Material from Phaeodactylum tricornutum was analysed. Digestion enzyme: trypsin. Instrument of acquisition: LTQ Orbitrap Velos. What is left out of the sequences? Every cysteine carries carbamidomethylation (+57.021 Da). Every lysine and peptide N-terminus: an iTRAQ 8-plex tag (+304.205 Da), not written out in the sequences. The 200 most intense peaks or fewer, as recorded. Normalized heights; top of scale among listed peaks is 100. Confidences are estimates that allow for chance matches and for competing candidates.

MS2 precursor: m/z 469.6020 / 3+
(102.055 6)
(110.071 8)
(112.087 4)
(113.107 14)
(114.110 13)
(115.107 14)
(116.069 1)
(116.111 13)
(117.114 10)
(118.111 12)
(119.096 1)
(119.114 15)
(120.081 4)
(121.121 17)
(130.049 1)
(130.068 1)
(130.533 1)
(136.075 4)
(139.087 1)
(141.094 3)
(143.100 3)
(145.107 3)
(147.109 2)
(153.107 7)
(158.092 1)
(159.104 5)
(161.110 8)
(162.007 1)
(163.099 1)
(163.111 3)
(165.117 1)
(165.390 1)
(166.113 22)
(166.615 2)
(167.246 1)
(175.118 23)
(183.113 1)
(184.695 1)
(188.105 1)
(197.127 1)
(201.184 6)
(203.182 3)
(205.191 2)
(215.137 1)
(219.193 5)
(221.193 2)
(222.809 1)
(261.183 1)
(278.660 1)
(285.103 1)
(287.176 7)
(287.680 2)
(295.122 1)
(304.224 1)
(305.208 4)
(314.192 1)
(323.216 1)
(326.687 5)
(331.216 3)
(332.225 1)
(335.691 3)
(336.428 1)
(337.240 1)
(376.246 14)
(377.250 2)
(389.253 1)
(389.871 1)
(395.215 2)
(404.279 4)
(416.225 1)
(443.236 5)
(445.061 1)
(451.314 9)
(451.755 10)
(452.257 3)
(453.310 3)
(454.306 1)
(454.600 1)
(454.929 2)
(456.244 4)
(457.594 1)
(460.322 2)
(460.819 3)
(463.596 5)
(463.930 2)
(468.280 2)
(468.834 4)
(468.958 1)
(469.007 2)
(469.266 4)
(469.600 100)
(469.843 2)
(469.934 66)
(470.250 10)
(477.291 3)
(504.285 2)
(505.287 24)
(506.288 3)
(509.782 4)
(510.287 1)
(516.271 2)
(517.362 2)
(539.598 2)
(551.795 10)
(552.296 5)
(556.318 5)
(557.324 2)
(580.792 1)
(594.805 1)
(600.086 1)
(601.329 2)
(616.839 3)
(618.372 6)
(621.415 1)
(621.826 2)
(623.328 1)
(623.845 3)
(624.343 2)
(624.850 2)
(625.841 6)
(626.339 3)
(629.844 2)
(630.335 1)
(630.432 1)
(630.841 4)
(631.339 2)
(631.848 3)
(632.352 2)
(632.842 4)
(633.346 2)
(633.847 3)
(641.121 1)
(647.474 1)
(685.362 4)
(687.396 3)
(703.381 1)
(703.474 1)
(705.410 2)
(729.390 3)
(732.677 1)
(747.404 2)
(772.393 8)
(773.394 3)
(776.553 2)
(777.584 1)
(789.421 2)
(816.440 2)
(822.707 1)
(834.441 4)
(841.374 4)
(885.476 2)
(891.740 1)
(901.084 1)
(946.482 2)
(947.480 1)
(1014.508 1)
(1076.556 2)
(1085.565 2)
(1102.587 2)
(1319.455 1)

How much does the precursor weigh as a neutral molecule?
Result 1405.784 Da; calc: (m/z − 1.00728) × 3.

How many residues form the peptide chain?
9 residues.

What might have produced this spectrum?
{"AELSELERR": "very high"}

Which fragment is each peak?
immonium E 102.06
immonium R-NH3 112.09
reporter ion 113.11
reporter ion 114.11
reporter ion 115.11
reporter ion 116.11
reporter ion 117.11
reporter ion 118.11
reporter ion 119.11
reporter ion 121.12
y1-NH3 158.09
y2^2 166.11
y2^2 isotope 166.62
y1 175.12
y4-NH3^2 278.66
y4^2 287.18
y4^2 isotope 287.68
whole tag 305.21
y2-NH3 314.19
y2 331.22
b1 376.25
b1 isotope 377.25
y6^2 395.22
y3-NH3 443.24
y7^2 451.76
y7^2 isotope 452.26
precursor-H2O^3 463.60
precursor-H2O^3 isotope 463.93
precursor^3 469.60
precursor^3 isotope 469.93
a2 477.29
b2 505.29
b2 isotope 506.29
y8^2 516.27
y4-NH3 556.32
y4-NH3 isotope 557.32
b8^2 616.84
b3 618.37
y5-NH3 685.36
b4-H2O 687.40
b4 705.41
y6-NH3 772.39
y6-NH3 isotope 773.39
y6 789.42
b5-H2O 816.44
b5 834.44
y7-NH3 885.48
y8-NH3 1014.51
b7 1076.56

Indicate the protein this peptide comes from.
Uncharacterized protein (PHATRDRAFT_bd1686, B7S450), residues 138 to 146.

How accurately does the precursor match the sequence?
Referenced to the computed m/z of 469.6017, the error is +0.7 ppm.